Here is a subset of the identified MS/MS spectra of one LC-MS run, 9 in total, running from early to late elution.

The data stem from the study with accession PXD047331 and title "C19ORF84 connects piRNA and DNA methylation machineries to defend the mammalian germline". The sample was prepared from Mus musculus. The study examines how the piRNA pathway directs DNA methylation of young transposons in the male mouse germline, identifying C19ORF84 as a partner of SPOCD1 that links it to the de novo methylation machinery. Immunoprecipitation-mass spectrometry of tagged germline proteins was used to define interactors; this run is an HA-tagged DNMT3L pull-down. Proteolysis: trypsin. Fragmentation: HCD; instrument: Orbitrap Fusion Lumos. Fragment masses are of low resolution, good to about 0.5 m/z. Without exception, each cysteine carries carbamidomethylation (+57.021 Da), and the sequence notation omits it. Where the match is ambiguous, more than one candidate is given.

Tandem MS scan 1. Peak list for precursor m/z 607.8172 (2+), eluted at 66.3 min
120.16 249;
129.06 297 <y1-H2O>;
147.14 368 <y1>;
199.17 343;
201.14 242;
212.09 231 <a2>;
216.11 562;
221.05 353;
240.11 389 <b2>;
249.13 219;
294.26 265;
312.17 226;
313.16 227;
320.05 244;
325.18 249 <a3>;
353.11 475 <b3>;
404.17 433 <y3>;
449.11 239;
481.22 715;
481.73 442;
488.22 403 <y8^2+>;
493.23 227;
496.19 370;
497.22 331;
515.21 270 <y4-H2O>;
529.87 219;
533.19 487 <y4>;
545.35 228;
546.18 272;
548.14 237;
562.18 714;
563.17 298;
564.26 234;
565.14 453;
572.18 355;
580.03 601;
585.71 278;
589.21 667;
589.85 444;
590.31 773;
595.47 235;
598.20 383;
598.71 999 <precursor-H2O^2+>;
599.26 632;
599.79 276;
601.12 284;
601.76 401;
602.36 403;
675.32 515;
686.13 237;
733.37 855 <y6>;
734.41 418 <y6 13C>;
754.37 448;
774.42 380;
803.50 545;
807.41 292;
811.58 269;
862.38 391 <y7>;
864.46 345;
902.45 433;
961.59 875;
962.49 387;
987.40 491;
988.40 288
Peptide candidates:
1. [Gln->pyro-Glu]-QQLETVEKEK (prob. 99%)
Molecular formula: C52H87N13O20

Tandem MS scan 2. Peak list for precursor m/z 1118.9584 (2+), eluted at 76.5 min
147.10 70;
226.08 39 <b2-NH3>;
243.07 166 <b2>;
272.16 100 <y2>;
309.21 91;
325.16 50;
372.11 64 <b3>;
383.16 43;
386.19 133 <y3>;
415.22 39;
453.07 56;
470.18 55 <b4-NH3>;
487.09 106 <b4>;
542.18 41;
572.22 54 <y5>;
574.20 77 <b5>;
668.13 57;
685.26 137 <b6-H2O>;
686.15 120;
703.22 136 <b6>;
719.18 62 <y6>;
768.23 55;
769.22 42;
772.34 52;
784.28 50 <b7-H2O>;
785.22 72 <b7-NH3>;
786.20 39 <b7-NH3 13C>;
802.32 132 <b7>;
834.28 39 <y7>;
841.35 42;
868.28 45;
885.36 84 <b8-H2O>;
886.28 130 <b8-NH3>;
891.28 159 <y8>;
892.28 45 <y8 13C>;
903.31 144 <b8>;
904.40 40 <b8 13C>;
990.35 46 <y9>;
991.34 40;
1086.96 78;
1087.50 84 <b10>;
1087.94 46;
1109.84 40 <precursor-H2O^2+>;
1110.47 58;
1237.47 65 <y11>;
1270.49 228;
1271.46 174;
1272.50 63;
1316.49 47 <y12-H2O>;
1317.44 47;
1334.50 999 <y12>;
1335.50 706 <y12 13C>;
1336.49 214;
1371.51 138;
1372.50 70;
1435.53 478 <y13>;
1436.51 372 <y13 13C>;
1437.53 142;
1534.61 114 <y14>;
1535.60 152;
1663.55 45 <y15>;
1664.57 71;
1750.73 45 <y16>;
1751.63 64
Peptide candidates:
1. NQEDSEVTPSCVGDM[Oxidation]ADNPR (prob. 99%)
Molecular formula: C86H137N27O39S2

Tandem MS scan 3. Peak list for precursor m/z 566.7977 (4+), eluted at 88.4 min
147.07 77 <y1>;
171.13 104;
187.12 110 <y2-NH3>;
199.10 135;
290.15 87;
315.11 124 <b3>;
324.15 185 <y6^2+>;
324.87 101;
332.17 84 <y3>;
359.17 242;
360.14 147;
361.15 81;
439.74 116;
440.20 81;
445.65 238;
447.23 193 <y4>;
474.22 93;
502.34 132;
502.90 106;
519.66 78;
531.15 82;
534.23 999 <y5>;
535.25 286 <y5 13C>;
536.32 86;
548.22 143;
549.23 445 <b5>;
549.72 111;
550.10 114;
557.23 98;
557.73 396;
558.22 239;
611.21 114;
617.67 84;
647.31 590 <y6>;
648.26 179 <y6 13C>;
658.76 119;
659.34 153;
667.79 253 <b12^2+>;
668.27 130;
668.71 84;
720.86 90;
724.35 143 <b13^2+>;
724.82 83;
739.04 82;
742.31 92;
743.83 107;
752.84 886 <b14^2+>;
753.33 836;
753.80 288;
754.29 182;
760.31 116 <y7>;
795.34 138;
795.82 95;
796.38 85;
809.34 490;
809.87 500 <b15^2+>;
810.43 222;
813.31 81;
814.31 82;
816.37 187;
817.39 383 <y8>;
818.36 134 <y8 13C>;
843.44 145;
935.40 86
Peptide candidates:
1. GKEFSGRPQM[Oxidation]VTLGLLSDQGK (prob. 99%)
Molecular formula: C97H162N28O32S

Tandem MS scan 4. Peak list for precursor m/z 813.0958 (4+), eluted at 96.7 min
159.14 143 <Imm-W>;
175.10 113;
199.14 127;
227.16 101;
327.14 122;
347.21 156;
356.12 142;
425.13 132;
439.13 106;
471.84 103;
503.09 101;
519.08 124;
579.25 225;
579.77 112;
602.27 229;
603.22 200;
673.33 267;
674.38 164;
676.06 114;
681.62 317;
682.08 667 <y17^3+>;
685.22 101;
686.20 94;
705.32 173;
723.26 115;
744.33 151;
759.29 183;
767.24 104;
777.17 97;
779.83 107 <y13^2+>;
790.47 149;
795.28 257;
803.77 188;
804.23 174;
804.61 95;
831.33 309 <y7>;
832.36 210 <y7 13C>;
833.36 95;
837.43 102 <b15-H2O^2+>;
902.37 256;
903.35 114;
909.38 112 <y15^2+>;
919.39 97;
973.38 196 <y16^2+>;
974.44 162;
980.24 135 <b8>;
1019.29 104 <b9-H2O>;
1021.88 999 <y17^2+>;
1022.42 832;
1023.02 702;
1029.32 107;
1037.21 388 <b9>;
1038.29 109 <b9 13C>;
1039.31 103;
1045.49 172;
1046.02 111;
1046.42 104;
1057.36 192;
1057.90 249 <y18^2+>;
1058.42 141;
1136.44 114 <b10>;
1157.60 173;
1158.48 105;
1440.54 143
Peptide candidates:
1. CSDSQSWEGVAPEEEPCAENRLDTPEEK (prob. 90%)
Molecular formula: C132H201N37O55S2

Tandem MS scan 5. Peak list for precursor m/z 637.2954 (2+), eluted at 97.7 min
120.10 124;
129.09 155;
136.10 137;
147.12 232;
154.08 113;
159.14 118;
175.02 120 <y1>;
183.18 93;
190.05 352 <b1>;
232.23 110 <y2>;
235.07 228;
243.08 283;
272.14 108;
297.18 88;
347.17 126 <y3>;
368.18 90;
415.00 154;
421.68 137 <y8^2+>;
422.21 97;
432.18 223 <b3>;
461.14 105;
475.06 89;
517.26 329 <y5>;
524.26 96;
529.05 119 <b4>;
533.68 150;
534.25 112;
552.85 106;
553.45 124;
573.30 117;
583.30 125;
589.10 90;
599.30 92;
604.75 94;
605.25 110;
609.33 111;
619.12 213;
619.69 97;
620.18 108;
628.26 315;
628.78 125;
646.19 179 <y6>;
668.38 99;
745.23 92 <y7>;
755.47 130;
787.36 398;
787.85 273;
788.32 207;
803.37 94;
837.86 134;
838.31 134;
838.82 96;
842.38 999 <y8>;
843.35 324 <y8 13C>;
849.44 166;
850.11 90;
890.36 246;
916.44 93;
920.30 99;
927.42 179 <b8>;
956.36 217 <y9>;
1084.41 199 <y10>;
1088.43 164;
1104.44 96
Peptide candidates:
1. [Acetyl]-M[Oxidation]QNPVEGLDGR (prob. 99%)
Molecular formula: C51H84N16O20S

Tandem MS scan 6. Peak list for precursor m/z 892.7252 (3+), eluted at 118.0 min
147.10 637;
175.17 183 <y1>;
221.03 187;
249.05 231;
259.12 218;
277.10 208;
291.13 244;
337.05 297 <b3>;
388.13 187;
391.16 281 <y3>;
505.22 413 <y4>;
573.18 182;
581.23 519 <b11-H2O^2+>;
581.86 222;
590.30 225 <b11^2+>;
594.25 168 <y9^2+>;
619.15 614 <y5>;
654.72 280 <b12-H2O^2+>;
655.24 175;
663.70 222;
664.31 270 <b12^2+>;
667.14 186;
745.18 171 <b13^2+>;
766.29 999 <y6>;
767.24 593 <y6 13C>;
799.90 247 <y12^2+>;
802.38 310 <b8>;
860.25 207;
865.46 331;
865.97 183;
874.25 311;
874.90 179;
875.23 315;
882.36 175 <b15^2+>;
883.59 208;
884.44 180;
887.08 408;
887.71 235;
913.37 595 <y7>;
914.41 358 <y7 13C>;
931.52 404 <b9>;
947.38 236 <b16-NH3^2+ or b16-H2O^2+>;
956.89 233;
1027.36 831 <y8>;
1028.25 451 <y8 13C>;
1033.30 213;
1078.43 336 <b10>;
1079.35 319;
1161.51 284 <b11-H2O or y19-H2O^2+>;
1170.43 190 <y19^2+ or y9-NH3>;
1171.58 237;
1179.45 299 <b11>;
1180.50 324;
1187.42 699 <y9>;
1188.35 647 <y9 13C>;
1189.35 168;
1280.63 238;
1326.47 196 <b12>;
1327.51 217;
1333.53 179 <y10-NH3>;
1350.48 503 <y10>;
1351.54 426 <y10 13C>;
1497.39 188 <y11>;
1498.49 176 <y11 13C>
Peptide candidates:
1. QAHPPTGLEFTM[Oxidation]YCNFFNNSER (prob. 99%)
Molecular formula: C117H166N32O37S2

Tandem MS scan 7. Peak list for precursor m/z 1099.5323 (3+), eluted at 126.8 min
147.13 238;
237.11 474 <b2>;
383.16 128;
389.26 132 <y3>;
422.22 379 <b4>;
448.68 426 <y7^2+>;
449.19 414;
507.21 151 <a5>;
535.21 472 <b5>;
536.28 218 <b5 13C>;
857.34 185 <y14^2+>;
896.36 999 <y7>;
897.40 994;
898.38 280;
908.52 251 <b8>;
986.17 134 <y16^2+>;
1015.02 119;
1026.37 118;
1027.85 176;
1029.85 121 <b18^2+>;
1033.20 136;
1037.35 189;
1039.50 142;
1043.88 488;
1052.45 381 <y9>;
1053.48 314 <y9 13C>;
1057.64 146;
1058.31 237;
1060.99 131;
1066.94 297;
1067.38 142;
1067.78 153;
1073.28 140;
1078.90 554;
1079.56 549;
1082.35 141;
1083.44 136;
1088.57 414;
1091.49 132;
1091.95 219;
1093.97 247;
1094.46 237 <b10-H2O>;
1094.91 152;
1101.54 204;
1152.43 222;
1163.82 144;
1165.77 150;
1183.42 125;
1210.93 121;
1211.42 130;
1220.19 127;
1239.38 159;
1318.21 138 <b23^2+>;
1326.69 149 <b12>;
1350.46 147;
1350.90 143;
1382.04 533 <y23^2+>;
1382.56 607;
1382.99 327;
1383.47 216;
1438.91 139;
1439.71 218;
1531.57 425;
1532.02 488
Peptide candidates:
1. VHGQLPLYGM[Oxidation]TIEESEEEWGVPHCLTLR (prob. 90%)
Molecular formula: C145H222N38O46S2

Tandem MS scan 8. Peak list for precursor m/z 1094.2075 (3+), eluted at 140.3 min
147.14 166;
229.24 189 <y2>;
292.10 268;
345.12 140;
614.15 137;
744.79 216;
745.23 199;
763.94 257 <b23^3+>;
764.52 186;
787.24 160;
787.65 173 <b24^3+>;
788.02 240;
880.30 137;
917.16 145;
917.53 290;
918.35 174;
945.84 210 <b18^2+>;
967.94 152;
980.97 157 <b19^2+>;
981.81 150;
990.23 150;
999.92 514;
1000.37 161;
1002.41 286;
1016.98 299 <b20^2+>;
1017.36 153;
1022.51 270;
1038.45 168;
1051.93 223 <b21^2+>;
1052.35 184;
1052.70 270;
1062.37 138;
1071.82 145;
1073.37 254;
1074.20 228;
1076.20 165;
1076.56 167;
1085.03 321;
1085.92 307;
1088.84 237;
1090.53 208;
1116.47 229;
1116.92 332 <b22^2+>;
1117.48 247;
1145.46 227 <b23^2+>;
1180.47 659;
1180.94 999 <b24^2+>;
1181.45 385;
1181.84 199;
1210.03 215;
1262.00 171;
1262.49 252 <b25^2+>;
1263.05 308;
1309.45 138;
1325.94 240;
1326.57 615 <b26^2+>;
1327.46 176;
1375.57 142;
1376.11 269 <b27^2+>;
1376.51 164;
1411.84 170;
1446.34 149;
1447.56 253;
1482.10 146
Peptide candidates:
1. FLDVALLQEHSAQHSAAAAAAEGAYQVAACLP (prob. 90%)
Molecular formula: C144H222N40O46S

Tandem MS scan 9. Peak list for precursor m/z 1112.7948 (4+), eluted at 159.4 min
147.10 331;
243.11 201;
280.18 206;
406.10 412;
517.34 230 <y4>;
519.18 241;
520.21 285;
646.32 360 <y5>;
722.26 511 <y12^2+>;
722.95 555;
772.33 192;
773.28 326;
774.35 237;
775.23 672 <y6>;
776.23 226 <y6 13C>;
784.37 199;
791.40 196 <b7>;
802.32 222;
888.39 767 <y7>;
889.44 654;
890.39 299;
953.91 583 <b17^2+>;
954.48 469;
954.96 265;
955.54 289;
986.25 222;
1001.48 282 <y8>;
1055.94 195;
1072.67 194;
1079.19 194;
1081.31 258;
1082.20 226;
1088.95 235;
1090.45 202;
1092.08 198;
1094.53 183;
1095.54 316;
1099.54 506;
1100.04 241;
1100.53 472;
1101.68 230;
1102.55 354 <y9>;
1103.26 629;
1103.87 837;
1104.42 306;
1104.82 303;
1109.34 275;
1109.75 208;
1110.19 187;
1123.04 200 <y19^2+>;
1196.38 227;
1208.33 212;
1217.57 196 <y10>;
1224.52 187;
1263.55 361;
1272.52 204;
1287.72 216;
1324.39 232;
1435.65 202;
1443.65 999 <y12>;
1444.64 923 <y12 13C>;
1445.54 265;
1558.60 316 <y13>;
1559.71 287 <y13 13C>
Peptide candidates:
1. AKEVSEFQEEGM[Oxidation]NAINLPLSPISFELDPEDTLLEENEVR (prob. 90%)
Molecular formula: C193H303N47O71S